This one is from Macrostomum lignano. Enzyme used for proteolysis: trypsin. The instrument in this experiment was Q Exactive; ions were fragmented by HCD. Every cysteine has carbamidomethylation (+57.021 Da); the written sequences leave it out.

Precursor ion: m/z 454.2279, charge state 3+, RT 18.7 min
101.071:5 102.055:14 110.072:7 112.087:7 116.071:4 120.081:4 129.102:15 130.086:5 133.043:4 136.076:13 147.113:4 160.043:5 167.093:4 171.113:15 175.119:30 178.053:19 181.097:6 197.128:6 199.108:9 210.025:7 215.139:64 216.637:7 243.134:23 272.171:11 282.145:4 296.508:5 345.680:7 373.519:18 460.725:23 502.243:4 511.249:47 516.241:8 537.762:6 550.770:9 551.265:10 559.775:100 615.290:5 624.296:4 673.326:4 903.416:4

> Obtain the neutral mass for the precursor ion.
Taking the proton mass 1.00728 off the m/z and then multiplying by 3 gives 1359.662 Da.

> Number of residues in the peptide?
Number of residues: 11.

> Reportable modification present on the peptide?
Nope.

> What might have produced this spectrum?
LEPTTEEETRR (0.99)

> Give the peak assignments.
102.055 E immonium, 112.087 R-NH3 immonium, 171.113 int PT-CO, 175.119 y1+, 181.097 int PT-H2O, 199.108 int PT, 215.139 a2+, 216.637 y3++, 243.134 b2+, 345.680 y5++, 373.519 y9+++, 460.725 y7++, 502.243 y8-H2O++, 511.249 y8++, 516.241 int EETR, 550.770 y9-H2O++, 551.265 y9-NH3++, 559.775 y9++, 615.290 y10-H2O++, 624.296 y10++, 673.326 y5-NH3+, 903.416 y7-NH3+